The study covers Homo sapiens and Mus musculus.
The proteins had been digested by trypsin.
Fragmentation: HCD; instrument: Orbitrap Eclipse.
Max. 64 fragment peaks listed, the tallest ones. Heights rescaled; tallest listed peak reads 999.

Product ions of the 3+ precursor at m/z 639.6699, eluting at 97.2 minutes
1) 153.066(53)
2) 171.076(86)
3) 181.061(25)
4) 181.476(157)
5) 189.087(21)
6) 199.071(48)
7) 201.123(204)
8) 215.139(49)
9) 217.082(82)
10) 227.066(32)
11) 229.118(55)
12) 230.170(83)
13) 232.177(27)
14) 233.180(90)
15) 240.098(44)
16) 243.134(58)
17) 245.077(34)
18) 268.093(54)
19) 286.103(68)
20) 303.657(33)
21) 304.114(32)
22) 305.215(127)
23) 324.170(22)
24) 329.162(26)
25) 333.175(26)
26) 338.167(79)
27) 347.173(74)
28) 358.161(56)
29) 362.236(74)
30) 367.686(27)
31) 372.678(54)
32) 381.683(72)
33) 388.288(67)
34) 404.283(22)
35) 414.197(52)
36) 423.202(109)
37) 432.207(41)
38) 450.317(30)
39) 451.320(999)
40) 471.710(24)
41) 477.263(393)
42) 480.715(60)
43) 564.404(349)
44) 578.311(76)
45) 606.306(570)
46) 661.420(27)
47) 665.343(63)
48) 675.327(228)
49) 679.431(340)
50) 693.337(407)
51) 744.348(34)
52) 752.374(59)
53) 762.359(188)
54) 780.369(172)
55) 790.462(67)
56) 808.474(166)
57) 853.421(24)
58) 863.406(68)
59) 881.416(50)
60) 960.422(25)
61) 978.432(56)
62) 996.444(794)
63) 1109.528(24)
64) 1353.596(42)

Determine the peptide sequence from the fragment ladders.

The precursor's neutral mass is 1915.988 Da, given m/z 639.6699 and charge 3+.

y ladder (C-terminus first), start = water + proton (19.018):
y1 451.320: +432.302 = K(+304.21)
y2 564.404: +113.084 = L/I
y3 679.431: +115.027 = D
y4 808.474: +129.043 = E
What is left from the last y ion to MH+: 1108.52 = a gap that this step does not resolve

b ions read from the N-terminal end; the starting point is a proton (1.007):
b1 362.236: +361.229 = G with the terminal +304.21
b2 477.263: +115.027 = D
b3 606.306: +129.043 = E
b4 693.337: +87.031 = S
b5 780.369: +87.032 = S
b6 881.416: +101.047 = T
b7 996.444: +115.028 = D
b8 1109.528: +113.084 = L/I
b10 1353.596: +244.068 = a gap, perhaps D + E
End of the b ladder to MH+ - H2O: 545.39 = a gap, perhaps K(+304.21) + L/I

Sequence matched: [TMTpro]-GDESSTDLEDLK[TMTpro] (theoretical mass 1915.987 Da). The steps do not tell L from I, so the letters chosen there are not shown by the ladders.

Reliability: 99%
Peak labels:
- 451.320: y1 +K[TMTpro]
- 564.404: y2 +L
- 679.431: y3 +D
- 808.474: y4 +E
- 362.236: b1 +[TMTpro]-G
- 477.263: b2 +D
- 606.306: b3 +E
- 693.337: b4 +S
- 780.369: b5 +S
- 881.416: b6 +T
- 996.444: b7 +D
- 1109.528: b8 +L
- 1353.596: b10 +ED
- 661.420: y3-H2O
- 790.462: y4-H2O
- 675.327: b4-H2O
- 762.359: b5-H2O
- 863.406: b6-H2O
- 978.432: b7-H2O
- 578.311: a3
- 665.343: a4
- 752.374: a5
- 853.421: a6
- 171.076: int ST-H2O
- 189.087: int ST
- 199.071: int ES-H2O
- 201.123: int DL-CO
- 215.139: int LE-CO
- 217.082: int ES
- 227.066: int DE-H2O
- 229.118: int DL
- 243.134: int LE
- 245.077: int DE
- 286.103: int ESS-H2O
- 304.114: int ESS
- 358.161: int DLE
- 305.215: cleaved tag